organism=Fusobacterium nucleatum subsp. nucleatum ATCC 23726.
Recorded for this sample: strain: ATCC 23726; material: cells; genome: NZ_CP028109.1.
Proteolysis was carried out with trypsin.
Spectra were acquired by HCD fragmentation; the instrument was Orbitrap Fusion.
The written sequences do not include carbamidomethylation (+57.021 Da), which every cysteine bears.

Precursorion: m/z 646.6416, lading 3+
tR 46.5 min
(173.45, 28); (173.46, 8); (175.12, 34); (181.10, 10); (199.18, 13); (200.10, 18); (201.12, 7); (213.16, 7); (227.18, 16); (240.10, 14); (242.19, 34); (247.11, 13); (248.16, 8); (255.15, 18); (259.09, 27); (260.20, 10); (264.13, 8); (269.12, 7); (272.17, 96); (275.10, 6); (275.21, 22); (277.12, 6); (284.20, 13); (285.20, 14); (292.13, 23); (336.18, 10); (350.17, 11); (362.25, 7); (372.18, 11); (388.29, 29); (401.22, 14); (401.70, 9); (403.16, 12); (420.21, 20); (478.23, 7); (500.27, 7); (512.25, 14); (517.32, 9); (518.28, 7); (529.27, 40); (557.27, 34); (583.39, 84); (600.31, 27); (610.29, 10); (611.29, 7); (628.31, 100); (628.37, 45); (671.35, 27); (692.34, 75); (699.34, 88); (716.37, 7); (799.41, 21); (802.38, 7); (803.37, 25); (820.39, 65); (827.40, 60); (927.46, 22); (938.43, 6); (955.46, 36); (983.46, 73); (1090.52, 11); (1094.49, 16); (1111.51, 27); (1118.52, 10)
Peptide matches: {"EREAAAAQQYQYQEPR": "99%"}
Modified residues: none | Error: +0.1 ppm | Intensity explained: 67% | Bond coverage: 11 of 15 | Source protein: Uncharacterized protein (HMPREF0397_0082, D5RA47) | Observed mass: 1936.903 Da
Identified fragments:
(173.45, 28) n/a; (173.46, 8) n/a; (175.12, 34) y1+; (181.10, 10) n/a; (199.18, 13) n/a; (200.10, 18) internal AQ; (201.12, 7) n/a; (213.16, 7) n/a; (227.18, 16) n/a; (240.10, 14) n/a; (242.19, 34) n/a; (247.11, 13) n/a; (248.16, 8) n/a; (255.15, 18) y2-NH3+; (259.09, 27) n/a; (260.20, 10) n/a; (264.13, 8) internal QY-CO; (269.12, 7) b2-NH3+; (272.17, 96) y2+; (275.10, 6) n/a; (275.21, 22) n/a; (277.12, 6) n/a; (284.20, 13) n/a; (285.20, 14) n/a; (292.13, 23) internal QY; (336.18, 10) n/a; (350.17, 11) b7++; (362.25, 7) n/a; (372.18, 11) n/a; (388.29, 29) n/a; (401.22, 14) y3+; (401.70, 9) y6-H2O++; (403.16, 12) n/a; (420.21, 20) n/a; (478.23, 7) b9++; (500.27, 7) n/a; (512.25, 14) y4-NH3+; (517.32, 9) n/a; (518.28, 7) n/a; (529.27, 40) y4+; (557.27, 34) b5+; (583.39, 84) n/a; (600.31, 27) a6+; (610.29, 10) b6-H2O+; (611.29, 7) n/a; (628.31, 100) b6+; (628.37, 45) n/a; (671.35, 27) a7+; (692.34, 75) y5+; (699.34, 88) b7+; (716.37, 7) n/a; (799.41, 21) a8+; (802.38, 7) y6-H2O+; (803.37, 25) y6-NH3+; (820.39, 65) y6+; (827.40, 60) b8+; (927.46, 22) a9+; (938.43, 6) b9-NH3+; (955.46, 36) b9+; (983.46, 73) y7+; (1090.52, 11) a10+; (1094.49, 16) y8-NH3+; (1111.51, 27) y8+; (1118.52, 10) b10+